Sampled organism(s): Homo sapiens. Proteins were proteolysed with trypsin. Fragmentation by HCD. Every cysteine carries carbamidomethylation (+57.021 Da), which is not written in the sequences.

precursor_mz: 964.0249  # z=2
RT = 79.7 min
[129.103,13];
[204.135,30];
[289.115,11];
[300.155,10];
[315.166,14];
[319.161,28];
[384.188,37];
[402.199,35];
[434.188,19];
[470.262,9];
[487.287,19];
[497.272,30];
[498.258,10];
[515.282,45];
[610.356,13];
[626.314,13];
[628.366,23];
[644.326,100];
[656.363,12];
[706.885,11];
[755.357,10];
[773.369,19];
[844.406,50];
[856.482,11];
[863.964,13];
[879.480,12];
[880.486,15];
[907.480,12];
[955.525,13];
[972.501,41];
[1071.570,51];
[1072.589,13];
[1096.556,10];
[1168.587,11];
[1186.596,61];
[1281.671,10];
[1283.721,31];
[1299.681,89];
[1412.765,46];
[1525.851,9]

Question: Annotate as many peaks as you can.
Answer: 644.326 y6; 1299.681 y12; 1186.596 y11; 1071.570 y10; 844.406 y8; 1412.765 y13; 515.282 b5; 972.501 y9; 384.188 b4-H2O; 402.199 b4; 1283.721 b12; 204.135 y2; 497.272 b5-H2O; 319.161 y3; 628.366 b6; 434.188 y4; 487.287 a5; 773.369 y7; 315.166 b3; 129.103 y1-H2O; 626.314 y6-H2O; 610.356 b6-H2O; 863.964 y16^2; 907.480 y17^2; 706.885 y13^2; 856.482 b8; 1168.587 y11-H2O; 289.115 internal SNS; 1281.671 y12-H2O; 498.258 b5-NH3; 755.357 y7-H2O; 1525.851 y14

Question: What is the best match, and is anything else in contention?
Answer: ISNSLILDVKAEPIDDGK, 99%